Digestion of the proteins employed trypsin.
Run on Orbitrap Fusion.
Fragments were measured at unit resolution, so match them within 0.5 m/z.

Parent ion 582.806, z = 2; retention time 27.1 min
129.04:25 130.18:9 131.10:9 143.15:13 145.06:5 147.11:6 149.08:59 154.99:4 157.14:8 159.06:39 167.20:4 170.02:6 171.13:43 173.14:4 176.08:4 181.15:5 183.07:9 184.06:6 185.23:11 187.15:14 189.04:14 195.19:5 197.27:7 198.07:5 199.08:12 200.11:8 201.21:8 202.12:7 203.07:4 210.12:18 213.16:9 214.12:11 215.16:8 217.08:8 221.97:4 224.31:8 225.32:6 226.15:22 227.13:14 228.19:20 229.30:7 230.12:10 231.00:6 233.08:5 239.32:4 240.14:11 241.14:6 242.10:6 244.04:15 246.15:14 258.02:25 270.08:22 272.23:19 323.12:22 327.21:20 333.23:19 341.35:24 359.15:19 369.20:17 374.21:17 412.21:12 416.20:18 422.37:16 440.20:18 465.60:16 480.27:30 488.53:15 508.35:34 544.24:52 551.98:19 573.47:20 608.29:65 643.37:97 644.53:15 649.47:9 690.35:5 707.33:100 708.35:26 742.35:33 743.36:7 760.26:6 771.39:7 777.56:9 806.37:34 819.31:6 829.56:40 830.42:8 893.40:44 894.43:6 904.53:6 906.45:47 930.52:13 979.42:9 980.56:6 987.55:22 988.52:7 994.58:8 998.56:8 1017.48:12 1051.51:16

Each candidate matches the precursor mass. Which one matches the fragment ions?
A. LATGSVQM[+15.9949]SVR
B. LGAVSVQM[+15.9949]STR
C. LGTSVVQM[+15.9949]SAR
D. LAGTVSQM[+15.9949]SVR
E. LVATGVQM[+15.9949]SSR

LGTSVVQM[+15.9949]SAR, listed as C.

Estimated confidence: very strong, 99%
Interpreted peaks: 143.15 = a(2)+, 157.14 = y(1)-H2O+, 171.13 = b(2)+, 228.19 = y(2)-H2O+, 246.15 = y(2)+, 272.23 = b(3)+, 333.23 = y(3)+, 359.15 = b(4)+, 440.20 = b(5)-H2O+, 480.27 = y(4)+, 608.29 = y(5)+, 690.35 = y(6)-NH3+, 707.33 = y(6)+, 708.35 = y(6)+ isotope, 806.37 = y(7)+, 893.40 = y(8)+, 894.43 = y(8)+ isotope, 994.58 = y(9)+, 1051.51 = y(10)+